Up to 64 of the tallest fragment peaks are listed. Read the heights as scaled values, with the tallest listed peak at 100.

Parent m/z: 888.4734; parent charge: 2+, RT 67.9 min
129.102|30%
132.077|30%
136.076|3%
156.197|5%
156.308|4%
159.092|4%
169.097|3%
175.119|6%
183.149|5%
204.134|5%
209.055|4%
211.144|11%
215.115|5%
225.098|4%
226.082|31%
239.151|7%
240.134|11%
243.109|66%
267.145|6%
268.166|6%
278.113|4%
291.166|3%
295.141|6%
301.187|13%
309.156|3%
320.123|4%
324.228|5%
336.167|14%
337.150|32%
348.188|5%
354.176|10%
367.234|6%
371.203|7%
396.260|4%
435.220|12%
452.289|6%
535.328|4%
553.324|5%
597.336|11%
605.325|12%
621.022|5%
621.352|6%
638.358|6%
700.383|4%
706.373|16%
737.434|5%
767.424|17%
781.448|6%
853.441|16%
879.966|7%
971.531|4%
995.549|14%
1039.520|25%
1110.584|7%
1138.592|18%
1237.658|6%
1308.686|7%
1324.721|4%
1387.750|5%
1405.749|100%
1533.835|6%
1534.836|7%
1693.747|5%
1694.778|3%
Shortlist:
- NQKPAVVWFTGLSGSGK, 0.99
Mods: none; Formula: C81H126N22O23; Monoisotopic mass: 1774.9366 Da; Precursor mass error: -2.5 ppm; Matched intensity: 64%; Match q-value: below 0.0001; Protein: Multifunctional fusion protein (cysC, A1BAB6); Location: 466-482; Measured neutral mass: 1774.932 Da; Stretches of unproven order: N1-Q2, G11-L12, G16-K17
Assignments: y2 204.134, y3 291.166, y4 348.188, y5 435.220, y7 605.325, y8 706.373, y9 853.441, y10 1039.520, y11 1138.592, y12 1237.658, y13 1308.686, y14 1405.749, y15 1533.835, y15^2 767.424, b2 243.109, b3 371.203, b6 638.358, b7 737.434, y1-H2O 129.102, b2-H2O 225.098, b2-NH3 226.082, b3-NH3 354.176, a2 215.115, precursor-NH3^2 879.966, PA internal 169.097, PAV internal 268.166, PAVV internal 367.234, KPAV internal 396.260, PAVVWF internal 700.383, immonium W 159.092, y15 M+1 1534.836

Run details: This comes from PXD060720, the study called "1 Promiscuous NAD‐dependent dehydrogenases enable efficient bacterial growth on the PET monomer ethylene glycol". Species of origin: Paracoccus denitrificans SD1. Sample details: material: cells. The digesting enzyme was trypsin. The peptide ions were fragmented by HCD; the mass spectrometer was Orbitrap Exploris 480.